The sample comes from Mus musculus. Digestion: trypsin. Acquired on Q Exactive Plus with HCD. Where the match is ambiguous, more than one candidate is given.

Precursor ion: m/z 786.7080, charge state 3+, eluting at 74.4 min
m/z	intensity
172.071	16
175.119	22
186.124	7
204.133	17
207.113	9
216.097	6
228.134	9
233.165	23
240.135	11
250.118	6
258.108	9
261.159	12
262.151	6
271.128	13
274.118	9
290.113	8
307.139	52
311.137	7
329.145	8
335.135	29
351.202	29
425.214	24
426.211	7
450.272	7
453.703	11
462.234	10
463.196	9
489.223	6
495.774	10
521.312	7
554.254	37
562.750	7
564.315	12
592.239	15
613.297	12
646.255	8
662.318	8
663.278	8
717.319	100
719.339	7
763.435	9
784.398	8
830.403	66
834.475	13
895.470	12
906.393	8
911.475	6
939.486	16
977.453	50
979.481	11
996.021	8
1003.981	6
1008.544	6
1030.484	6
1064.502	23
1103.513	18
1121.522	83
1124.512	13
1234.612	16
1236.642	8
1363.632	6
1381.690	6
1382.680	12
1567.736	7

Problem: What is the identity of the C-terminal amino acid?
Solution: Arginine, i.e. R.

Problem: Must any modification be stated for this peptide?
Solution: Yes. On the peptide: carbamidomethylation on the N-terminus.

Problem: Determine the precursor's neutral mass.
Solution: Evaluating 3 × (m/z − 1.00728) gives 2357.102 Da.

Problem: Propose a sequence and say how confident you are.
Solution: [Carbamidomethyl]-NYQEAKDAFLGSFLYEYSR - 90%

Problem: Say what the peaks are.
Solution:
175.12 → y1 +R
262.15 → y2 +S
425.21 → y3 +Y
554.25 → y4 +E
717.32 → y5 +Y
830.40 → y6 +L
1064.50 → y8 +SF
1121.52 → y9 +G
1234.61 → y10 +L
1381.69 → y11 +F
1567.74 → y13 +DA
172.07 → b1 +[Carbamidomethyl]-N
335.14 → b2 +Y
463.20 → b3 +Q
592.24 → b4 +E
663.28 → b5 +A
906.39 → b7 +KD
453.70 → b7++
489.22 → b8++ +A
1124.51 → b9 +F
562.75 → b9++
1103.51 → y9-H2O
1003.98 → y17-NH3++
646.26 → b5-NH3
1363.63 → b12-H2O
307.14 → a2
233.17 → int. FL-CO
258.11 → int. QE
261.16 → int. FL
311.14 → int. QEA-H2O
329.15 → int. QEA
462.23 → int. KDAF

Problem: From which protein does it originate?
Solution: Albumin (ALB, P02769, Bos taurus), residues 341 to 359.

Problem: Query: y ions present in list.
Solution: y1, y2, y3, y4, y5, y6, y8, y9, y10, y11 and y13.

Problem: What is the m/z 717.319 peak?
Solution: The peak at m/z 717.319 is the ion y5, which here means the last 5 residues (YEYSR), charge 1+.